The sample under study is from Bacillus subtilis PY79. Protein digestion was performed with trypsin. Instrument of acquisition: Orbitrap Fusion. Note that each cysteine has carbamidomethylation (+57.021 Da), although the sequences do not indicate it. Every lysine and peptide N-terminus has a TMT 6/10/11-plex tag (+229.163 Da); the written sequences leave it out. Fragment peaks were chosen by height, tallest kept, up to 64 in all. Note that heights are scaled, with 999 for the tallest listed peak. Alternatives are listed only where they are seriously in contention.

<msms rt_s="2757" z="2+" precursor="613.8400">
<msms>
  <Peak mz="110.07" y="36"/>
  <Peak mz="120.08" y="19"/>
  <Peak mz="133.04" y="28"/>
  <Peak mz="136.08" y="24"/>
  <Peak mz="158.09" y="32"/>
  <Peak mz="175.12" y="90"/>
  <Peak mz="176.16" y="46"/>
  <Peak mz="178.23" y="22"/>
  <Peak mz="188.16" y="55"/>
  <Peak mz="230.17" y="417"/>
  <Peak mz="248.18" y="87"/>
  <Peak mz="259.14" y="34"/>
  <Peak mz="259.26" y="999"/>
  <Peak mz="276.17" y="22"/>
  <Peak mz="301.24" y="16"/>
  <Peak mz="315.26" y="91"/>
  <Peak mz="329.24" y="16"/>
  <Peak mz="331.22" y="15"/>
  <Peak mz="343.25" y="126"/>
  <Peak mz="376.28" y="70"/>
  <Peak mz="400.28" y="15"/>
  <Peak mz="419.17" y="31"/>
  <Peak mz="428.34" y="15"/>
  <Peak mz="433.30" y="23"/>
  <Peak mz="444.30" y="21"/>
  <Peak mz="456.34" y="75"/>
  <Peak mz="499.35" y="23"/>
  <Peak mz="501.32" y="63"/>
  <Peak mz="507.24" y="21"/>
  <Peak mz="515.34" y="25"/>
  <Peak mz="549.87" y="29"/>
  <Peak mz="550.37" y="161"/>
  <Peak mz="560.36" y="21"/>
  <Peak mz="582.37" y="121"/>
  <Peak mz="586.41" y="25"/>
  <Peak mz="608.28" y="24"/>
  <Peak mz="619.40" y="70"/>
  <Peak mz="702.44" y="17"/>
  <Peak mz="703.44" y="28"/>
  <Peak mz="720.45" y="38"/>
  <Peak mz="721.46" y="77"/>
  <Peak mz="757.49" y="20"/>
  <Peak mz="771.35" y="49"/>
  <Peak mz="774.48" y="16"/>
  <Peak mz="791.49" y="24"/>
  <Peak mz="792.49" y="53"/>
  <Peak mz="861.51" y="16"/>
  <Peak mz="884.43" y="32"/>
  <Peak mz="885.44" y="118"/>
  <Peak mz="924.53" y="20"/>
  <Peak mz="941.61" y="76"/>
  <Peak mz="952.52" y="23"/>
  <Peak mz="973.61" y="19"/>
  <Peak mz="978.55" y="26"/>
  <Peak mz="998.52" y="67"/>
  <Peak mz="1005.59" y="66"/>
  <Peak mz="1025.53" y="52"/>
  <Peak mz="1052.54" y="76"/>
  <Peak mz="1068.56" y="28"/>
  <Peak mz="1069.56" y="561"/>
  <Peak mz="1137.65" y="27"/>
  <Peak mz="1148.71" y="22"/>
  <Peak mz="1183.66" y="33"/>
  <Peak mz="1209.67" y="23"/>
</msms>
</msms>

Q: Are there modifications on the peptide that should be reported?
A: No, there is none to report.

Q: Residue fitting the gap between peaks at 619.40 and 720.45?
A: With a residue mass of 101.05, threonine (T) matches the gap of 101.05.

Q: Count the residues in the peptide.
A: 8 residues long.

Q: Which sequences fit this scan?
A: LLYTACTR (confidence 0.99)

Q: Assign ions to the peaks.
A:
immonium C(cam): 133.04
immonium Y: 136.08
y1-NH3: 158.09
y1: 175.12
tag ion: 230.17
y2-NH3: 259.14
y2: 276.17
a1: 315.26
b1: 343.25
y3-NH3: 419.17
a2: 428.34
b2: 456.34
y4: 507.24
y5: 608.28
b3: 619.40
b4-H2O: 702.44
b4: 720.45
y6: 771.35
b5: 791.49
y7: 884.43

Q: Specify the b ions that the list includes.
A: b1, b2, b3, b4 and b5.